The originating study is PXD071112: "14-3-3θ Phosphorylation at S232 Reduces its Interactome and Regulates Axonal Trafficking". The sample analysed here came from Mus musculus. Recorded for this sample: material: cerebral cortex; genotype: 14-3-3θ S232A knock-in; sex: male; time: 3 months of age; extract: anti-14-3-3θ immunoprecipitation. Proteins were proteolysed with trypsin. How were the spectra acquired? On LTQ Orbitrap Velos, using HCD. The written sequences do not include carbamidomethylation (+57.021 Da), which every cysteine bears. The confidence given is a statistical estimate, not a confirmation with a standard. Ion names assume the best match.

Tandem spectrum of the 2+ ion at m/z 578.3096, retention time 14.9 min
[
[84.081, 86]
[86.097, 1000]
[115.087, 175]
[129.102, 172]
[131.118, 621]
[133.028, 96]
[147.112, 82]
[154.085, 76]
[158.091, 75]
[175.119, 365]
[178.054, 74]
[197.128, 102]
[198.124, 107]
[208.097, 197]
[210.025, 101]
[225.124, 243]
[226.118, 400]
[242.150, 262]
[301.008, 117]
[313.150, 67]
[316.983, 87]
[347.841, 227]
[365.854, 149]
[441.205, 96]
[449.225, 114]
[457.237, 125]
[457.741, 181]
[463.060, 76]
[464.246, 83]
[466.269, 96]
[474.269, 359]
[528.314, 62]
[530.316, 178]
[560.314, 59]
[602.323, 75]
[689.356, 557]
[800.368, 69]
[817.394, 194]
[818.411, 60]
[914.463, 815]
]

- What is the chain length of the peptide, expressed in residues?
  Peptide length = 10 residues.

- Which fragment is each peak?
  86.097: immonium L/I
158.091: y1-NH3
175.119: y1
198.124: int QP-CO
225.124: b2-NH3
226.118: int QP
242.150: b2
313.150: int PQS
441.205: int QPQS
449.225: y8-NH3 2+
457.237: y4-NH3
457.741: y8 2+
474.269: y4
602.323: y5
689.356: y6
914.463: y8

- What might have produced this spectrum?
  LQPQSQPTTR
Chance of being right: 99%
Competing matches: none found

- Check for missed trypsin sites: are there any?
  Missed cleavages: none.

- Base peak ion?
  Ion immonium L/I is the peak at m/z 86.097: the immonium ion of leucine or isoleucine.

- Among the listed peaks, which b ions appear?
  b2.